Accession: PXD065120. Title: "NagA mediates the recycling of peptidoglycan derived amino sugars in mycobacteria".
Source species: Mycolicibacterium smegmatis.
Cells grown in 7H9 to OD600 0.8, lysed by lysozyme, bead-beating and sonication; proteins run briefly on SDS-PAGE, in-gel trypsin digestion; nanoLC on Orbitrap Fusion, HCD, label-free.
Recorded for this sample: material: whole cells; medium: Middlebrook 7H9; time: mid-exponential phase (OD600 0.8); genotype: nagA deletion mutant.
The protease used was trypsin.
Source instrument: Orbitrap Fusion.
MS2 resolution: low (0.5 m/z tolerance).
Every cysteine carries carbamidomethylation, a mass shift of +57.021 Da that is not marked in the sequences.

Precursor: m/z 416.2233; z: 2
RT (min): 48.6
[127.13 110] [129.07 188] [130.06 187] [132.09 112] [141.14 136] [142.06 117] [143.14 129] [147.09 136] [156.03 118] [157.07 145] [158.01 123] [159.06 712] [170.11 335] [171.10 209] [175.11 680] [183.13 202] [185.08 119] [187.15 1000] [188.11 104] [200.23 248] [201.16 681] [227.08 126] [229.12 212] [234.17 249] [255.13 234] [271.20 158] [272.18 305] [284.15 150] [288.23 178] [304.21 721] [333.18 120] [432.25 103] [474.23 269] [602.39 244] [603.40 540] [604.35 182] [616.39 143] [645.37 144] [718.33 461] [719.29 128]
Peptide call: LDALM[Oxidation]PR
Estimated probability: 98%
PTMs: oxidation on M5
Formula: C35H62N10O11S
Calculated monoisotopic mass: 830.4320 Da
Intensity explained: 34%
From protein: MmpL5 protein (MSMEG_4383, A0R0H0)
Observed mass: 830.432 Da
Identified fragments: a2 201.16, y1 175.11, y5 603.40, y6 718.33, y2 or a3 272.18, y2-17 255.13, b2 229.12, y5 13C 604.35, y1-18 157.07, y6 13C 719.29